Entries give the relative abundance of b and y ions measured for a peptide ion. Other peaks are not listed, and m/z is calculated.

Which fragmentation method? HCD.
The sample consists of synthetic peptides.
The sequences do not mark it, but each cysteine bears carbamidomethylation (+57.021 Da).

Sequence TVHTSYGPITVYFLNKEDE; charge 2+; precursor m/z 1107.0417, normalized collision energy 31
BEGIN PEAKS
mz=338.182; intensity=1000; label=b3
mz=439.230; intensity=406; label=b4
mz=520.225; intensity=505; label=y4
mz=526.262; intensity=186; label=b5
mz=634.268; intensity=403; label=y5
mz=689.325; intensity=158; label=b6
mz=746.347; intensity=400; label=b7
mz=747.352; intensity=527; label=y6
mz=894.420; intensity=372; label=y7
mz=938.454; intensity=169; label=y16(2+)
mz=956.484; intensity=223; label=b9
mz=1006.984; intensity=268; label=y17(2+)
mz=1057.484; intensity=476; label=y8
mz=1156.600; intensity=231; label=b11
mz=1257.600; intensity=88; label=y10
mz=1319.663; intensity=189; label=b12
mz=1466.731; intensity=117; label=b13
mz=1467.737; intensity=205; label=y12
mz=1524.758; intensity=227; label=y13
mz=1687.821; intensity=94; label=y14
mz=1774.853; intensity=88; label=y15
mz=1875.901; intensity=110; label=y16
END PEAKS

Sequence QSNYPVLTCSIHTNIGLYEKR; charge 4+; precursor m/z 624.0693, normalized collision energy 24
BEGIN PEAKS
mz=152.111; intensity=4; label=y2(2+)
mz=175.119; intensity=21; label=y1
mz=216.098; intensity=36; label=b2
mz=298.164; intensity=13; label=y4(2+)
mz=303.214; intensity=18; label=y2
mz=330.141; intensity=17; label=b3
mz=383.216; intensity=12; label=y6(2+)
mz=493.204; intensity=45; label=b4
mz=530.940; intensity=22; label=y13(3+)
mz=547.304; intensity=16; label=y9(2+)
mz=564.623; intensity=109; label=y14(3+)
mz=590.257; intensity=15; label=b5
mz=595.320; intensity=38; label=y4
mz=602.317; intensity=145; label=y15(3+)
mz=615.833; intensity=141; label=y10(2+)
mz=635.340; intensity=41; label=y16(3+)
mz=667.691; intensity=1000; label=y17(3+)
mz=689.325; intensity=50; label=b6
mz=708.404; intensity=14; label=y5
mz=715.891; intensity=55; label=y12(2+)
mz=722.045; intensity=57; label=y18(3+)
mz=760.060; intensity=23; label=y19(3+)
mz=765.425; intensity=36; label=y6
mz=789.070; intensity=10; label=y20(3+)
mz=795.906; intensity=91; label=y13(2+)
mz=802.409; intensity=26; label=b7
mz=808.380; intensity=16; label=b14(2+)
mz=846.430; intensity=181; label=y14(2+)
mz=893.433; intensity=9; label=b16(2+)
mz=902.972; intensity=209; label=y15(2+)
mz=952.507; intensity=28; label=y16(2+)
mz=992.552; intensity=11; label=y8
mz=1001.033; intensity=69; label=y17(2+)
mz=1093.600; intensity=8; label=y9
END PEAKS

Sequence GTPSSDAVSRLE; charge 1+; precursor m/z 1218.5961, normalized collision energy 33
BEGIN PEAKS
mz=159.076; intensity=11; label=b2
mz=261.145; intensity=21; label=y2
mz=417.246; intensity=42; label=y3
mz=430.193; intensity=30; label=b5
mz=504.278; intensity=62; label=y4
mz=603.346; intensity=21; label=y5
mz=616.257; intensity=54; label=b7
mz=674.383; intensity=1000; label=y6
mz=715.326; intensity=38; label=b8
mz=789.410; intensity=38; label=y7
mz=876.442; intensity=23; label=y8
mz=958.459; intensity=257; label=b10
mz=1060.527; intensity=74; label=y10
mz=1071.543; intensity=99; label=b11
END PEAKS

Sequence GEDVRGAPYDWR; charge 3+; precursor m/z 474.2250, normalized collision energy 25
BEGIN PEAKS
mz=175.119; intensity=14; label=y1
mz=187.071; intensity=187; label=b2
mz=238.616; intensity=5; label=y3(2+)
mz=279.138; intensity=5; label=b5(2+)
mz=302.098; intensity=31; label=b3
mz=343.167; intensity=72; label=b7(2+)
mz=361.198; intensity=411; label=y2
mz=368.674; intensity=492; label=y5(2+)
mz=391.693; intensity=99; label=b8(2+)
mz=473.225; intensity=6; label=b9(2+)
mz=476.225; intensity=162; label=y3
mz=510.754; intensity=37; label=y8(2+)
mz=530.738; intensity=5; label=b10(2+)
mz=557.268; intensity=24; label=b5
mz=560.288; intensity=209; label=y9(2+)
mz=614.289; intensity=15; label=b6
mz=617.802; intensity=1000; label=y10(2+)
mz=639.289; intensity=161; label=y4
mz=682.323; intensity=5; label=y11(2+)
mz=685.326; intensity=350; label=b7
mz=736.341; intensity=372; label=y5
mz=864.400; intensity=12; label=y7
mz=945.442; intensity=4; label=b9
END PEAKS

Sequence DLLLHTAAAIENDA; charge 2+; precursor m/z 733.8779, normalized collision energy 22
BEGIN PEAKS
mz=205.082; intensity=149; label=y2
mz=229.118; intensity=83; label=b2
mz=319.125; intensity=329; label=y3
mz=342.202; intensity=55; label=b3
mz=448.167; intensity=443; label=y4
mz=453.756; intensity=82; label=b9(2+)
mz=510.298; intensity=127; label=b10(2+)
mz=561.251; intensity=218; label=y5
mz=574.819; intensity=129; label=b11(2+)
mz=631.841; intensity=75; label=b12(2+)
mz=632.289; intensity=105; label=y6
mz=764.430; intensity=87; label=b7
mz=835.467; intensity=286; label=b8
mz=906.504; intensity=767; label=b9
mz=1019.588; intensity=1000; label=b10
mz=1148.631; intensity=387; label=b11
mz=1262.674; intensity=82; label=b12
END PEAKS